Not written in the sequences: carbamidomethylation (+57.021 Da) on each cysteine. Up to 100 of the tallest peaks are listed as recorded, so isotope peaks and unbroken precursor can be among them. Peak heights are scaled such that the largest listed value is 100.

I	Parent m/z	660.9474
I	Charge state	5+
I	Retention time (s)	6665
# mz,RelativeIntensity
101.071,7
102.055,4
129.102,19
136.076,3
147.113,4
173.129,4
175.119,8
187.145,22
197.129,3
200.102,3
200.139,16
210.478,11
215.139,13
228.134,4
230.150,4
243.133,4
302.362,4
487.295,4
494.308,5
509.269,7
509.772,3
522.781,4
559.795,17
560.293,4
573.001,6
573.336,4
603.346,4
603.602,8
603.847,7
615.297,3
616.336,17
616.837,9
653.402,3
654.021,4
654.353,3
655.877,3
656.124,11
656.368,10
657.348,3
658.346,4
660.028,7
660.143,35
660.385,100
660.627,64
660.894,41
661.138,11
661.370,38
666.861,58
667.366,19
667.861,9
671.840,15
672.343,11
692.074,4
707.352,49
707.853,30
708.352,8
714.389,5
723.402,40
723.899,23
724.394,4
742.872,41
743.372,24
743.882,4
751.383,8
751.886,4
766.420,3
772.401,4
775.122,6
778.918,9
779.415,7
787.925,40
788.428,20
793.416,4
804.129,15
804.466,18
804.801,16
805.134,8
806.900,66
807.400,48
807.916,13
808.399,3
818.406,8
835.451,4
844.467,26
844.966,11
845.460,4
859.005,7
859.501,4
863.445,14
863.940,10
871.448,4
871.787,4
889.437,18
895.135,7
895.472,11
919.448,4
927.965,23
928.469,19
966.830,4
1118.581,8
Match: KQELQDERDSLAAQLEITLTKADSEQLAR at M+1
Confidence: very likely, 90%
Formula: C138H235N41O52; Share of listed intensity explained: 58%; Bonds covered: 15 of 28; From protein: Rho-associated protein kinase 2 (ROCK2, O75116); Taxon: Homo sapiens
Assigned peaks: 175.119 (y1), 487.295 (y4), 616.336 (y5), 818.406 (y7), 889.437 (y8), 509.269 (y9++), 1118.581 (y10), 559.795 (y10++), 666.861 (y12++), 723.402 (y13++), 787.925 (y14++), 844.467 (y15++), 615.297 (b10++), 671.840 (b11++), 707.352 (b12++), 742.872 (b13++), 806.900 (b14++), 863.445 (b15++), 927.965 (b16++), 658.346 (y12-NH3++), 714.389 (y13-H2O++), 778.918 (y14-H2O++), 835.451 (y15-H2O++), 919.448 (b16-NH3++), 657.348 (parent-NH3^5), 187.145 (int IT-CO), 197.129 (int IT-H2O), 200.102 (int AQ), 200.139 (int KA), 215.139 (int IT), 230.150 (int TK), 243.133 (int EL), 101.071 (Q immonium), 102.055 (E immonium), 509.772 (y9++ 13C), 560.293 (y10++ 13C), 667.366 (y12++ 13C), 672.343 (b11++ 13C), 707.853 (b12++ 13C), 708.352 (b12++ 13C2), 723.899 (y13++ 13C), 743.372 (b13++ 13C), 779.415 (y14-H2O++ 13C), 788.428 (y14++ 13C), 807.400 (b14++ 13C), 844.966 (y15++ 13C), 845.460 (y15++ 13C2), 863.940 (b15++ 13C), 928.469 (b16++ 13C)

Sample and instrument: Sample from Homo sapiens. The sample: material: cultured breast cancer cells. Enzyme used for proteolysis: trypsin. Fragmentation mode: HCD.